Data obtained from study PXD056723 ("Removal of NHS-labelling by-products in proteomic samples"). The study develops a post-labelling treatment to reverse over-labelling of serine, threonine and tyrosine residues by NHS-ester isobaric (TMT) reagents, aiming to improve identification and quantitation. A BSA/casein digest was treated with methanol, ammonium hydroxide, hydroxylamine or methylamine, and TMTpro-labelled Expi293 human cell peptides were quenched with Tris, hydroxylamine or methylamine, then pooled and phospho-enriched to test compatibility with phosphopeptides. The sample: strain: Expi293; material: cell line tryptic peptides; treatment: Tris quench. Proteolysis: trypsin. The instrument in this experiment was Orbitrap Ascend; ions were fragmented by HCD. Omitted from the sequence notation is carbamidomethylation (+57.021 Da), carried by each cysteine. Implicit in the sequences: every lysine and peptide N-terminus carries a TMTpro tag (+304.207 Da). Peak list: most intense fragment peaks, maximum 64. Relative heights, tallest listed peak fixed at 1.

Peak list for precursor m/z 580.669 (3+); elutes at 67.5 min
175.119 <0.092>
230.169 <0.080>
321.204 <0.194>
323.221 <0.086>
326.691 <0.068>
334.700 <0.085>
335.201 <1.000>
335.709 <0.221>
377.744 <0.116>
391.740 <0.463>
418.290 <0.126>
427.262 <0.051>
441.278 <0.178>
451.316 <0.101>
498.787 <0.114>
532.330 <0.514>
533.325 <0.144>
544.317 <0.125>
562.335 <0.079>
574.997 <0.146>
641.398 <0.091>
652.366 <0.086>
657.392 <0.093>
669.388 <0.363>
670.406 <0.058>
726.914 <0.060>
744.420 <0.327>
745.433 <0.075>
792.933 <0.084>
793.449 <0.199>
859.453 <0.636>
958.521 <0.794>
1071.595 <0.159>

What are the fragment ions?
175.119,y(1) +R
544.317,y(4) +QQL
657.392,y(5) +L
744.420,y(6) +S
859.453,y(7) +D
958.521,y(8) +V
1071.595,y(9) +L
418.290,b(1) +L
532.330,b(2) +N
669.388,b(3) +H
335.201,b(3)^2+
391.740,b(4)^2+ +L
441.278,b(5)^2+ +V
498.787,b(6)^2+ +D
726.914,b(10)^2+
652.366,b(3)-NH3
326.691,b(3)-NH3^2+
641.398,a(3)
574.997,precursor-NH3^3+

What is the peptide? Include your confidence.
LNHLVDSLQQLR (confident, 99%)